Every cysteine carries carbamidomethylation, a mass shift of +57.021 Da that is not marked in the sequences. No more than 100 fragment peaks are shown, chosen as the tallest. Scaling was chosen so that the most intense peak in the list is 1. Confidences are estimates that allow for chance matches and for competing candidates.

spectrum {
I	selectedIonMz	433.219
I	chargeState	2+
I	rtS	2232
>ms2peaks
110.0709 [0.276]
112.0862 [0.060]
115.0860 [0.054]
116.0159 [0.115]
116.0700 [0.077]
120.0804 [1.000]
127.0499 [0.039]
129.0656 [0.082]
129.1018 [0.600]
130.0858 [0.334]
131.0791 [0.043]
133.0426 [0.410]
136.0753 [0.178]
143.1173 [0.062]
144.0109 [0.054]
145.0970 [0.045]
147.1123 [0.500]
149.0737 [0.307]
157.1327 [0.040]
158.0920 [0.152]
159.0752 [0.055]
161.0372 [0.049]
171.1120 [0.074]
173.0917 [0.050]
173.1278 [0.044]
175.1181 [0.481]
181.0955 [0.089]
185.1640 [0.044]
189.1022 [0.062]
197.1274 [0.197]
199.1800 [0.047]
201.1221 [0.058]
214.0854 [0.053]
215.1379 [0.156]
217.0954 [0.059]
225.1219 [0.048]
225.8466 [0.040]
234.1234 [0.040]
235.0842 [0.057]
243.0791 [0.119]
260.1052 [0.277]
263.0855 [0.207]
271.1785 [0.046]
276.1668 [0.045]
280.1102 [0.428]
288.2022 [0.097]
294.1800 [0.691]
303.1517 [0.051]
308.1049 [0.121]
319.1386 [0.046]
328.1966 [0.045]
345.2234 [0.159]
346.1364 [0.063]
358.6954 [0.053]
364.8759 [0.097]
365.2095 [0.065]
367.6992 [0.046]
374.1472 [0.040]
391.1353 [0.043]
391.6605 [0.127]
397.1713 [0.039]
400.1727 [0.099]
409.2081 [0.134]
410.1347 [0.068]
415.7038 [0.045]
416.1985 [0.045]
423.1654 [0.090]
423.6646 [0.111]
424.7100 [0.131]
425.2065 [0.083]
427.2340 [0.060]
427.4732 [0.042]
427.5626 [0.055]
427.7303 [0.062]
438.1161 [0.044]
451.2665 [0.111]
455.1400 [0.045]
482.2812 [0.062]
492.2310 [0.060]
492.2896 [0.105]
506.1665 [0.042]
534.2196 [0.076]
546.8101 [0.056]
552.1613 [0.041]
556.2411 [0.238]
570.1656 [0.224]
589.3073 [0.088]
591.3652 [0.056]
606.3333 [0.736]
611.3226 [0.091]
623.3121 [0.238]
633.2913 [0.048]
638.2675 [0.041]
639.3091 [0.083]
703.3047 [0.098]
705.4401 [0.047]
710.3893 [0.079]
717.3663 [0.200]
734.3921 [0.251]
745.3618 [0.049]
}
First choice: MQNFGLR (confidence 99%)
Molecular formula: C37H60N12O10S; Backbone bonds with an ion: 6 of 6; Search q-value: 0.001; From protein: SWI/SNF complex subunit SMARCC2 (SMARCC2, Q8TAQ2); Protein positions: 572-578; Taxon: Homo sapiens; Neutral mass: 864.423 Da; Order not fixed by the main ion series: none
Fragment annotation: 175.1181 [y1]; 288.2022 [y2]; 345.2234 [y3]; 492.2896 [y4]; 606.3333 [y5]; 734.3921 [y6]; 367.6992 [y6++]; 260.1052 [b2]; 374.1472 [b3]; 158.0920 [y1-NH3]; 271.1785 [y2-NH3]; 328.1966 [y3-NH3]; 589.3073 [y5-NH3]; 717.3663 [y6-NH3]; 243.0791 [b2-NH3]; 424.7100 [prec-NH3++]; 319.1386 [internal NFG]; 112.0862 [imm R-NH3]; 120.0804 [imm F]

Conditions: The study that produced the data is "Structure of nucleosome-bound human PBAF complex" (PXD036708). Sample origin: Homo sapiens. Recorded for this sample: strain: Expi293F; material: purified recombinant PBAF complex bound to acetylated nucleosome; treatment: DSS cross-linking with ADP-BeF3. The enzyme used for digestion was trypsin. Instrument and fragmentation method: Q Exactive, HCD.